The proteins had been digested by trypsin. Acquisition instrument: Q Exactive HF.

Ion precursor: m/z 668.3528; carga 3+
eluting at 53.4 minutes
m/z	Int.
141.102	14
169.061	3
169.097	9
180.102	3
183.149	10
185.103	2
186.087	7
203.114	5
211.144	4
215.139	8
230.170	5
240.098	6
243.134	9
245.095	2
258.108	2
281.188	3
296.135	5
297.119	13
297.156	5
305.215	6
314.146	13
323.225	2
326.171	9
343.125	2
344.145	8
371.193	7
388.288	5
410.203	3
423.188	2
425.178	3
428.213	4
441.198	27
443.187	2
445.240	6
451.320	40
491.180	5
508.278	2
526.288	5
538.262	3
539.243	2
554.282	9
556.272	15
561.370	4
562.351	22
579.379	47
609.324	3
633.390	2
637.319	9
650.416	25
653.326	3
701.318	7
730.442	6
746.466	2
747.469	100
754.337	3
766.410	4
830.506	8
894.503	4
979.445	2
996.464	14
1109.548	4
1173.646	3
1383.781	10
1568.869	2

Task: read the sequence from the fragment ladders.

Given a precursor m/z of 668.3528 and a charge of 3+, the neutral mass equals 2002.037 Da.

Start at 19.018 (water plus a proton) and follow the y series from the C-terminus:
y1 451.320: +432.302 = K(+304.21)
y2 579.379: +128.059 = Q
y3 650.416: +71.037 = A
y4 747.469: +97.053 = P
y5 894.503: +147.034 = M(+15.99)
Last y -> MH+ (whole peptide): 1108.54 = an unassigned stretch

b series | from N-terminus | start H+ (1.007):
b2 243.134: +242.127 = a gap that could be E + L/I
b3 371.193: +128.059 = Q
b4 428.213: +57.020 = G
b5 556.272: +128.059 = Q
b6 653.326: +97.054 = P
b7 766.410: +113.084 = L/I
b9 996.464: +230.054 = tentatively D + D
b10 1109.548: +113.084 = L/I

Partial sequence: <gap 242.127>QGQPL<gap 230.054>LM[Oxidation]PAQK[TMTpro]. Read L as L or I.

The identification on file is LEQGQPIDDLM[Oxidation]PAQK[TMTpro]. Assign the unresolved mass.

The gap of 242.127 is LE, calculated 242.127.
The gap of 230.054 is DD, calculated 230.054.
Total: 2002.037 Da calculated, 2002.037 Da from the precursor.

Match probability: 0.99
Annotation:
| m/z | ion |
|---|---|
| 451.32 | y1 |
| 579.38 | y2 |
| 650.42 | y3 |
| 747.47 | y4 |
| 894.50 | y5 |
| 243.13 | b2 |
| 371.19 | b3 |
| 428.21 | b4 |
| 556.27 | b5 |
| 653.33 | b6 |
| 766.41 | b7 |
| 996.46 | b9 |
| 1109.55 | b10 |
| 561.37 | y2-H2O |
| 562.35 | y2-NH3 |
| 633.39 | y3-NH3 |
| 730.44 | y4-NH3 |
| 830.51 | y5-CH4SO |
| 1173.65 | y8-CH4SO |
| 1383.78 | y10-CH4SO |
| 1568.87 | y12-CH4SO |
| 410.20 | b4-H2O |
| 538.26 | b5-H2O |
| 539.24 | b5-NH3 |
| 979.45 | b9-NH3 |
| 215.14 | a2 |
| 141.10 | int(PA-CO) |
| 169.10 | int(PA) |
| 183.15 | int(PI-CO) |
| 186.09 | int(QG) |
| 211.14 | int(PI) |
| 240.10 | int(EQ-H2O) |
| 245.10 | int(M[Oxidation]P) |
| 258.11 | int(EQ) |
| 297.16 | int(PAQ) |
| 314.15 | int(QGQ) |
| 326.17 | int(PID) |
| 344.15 | int(IDD) |
| 441.20 | int(PIDD) |
| 443.19 | int(EQGQ) |
| 491.18 | int(DDLM[Oxidation]) |
| 554.28 | int(PIDDL) |
| 701.32 | int(PIDDLM[Oxidation]) |
| 305.22 | cleaved tag |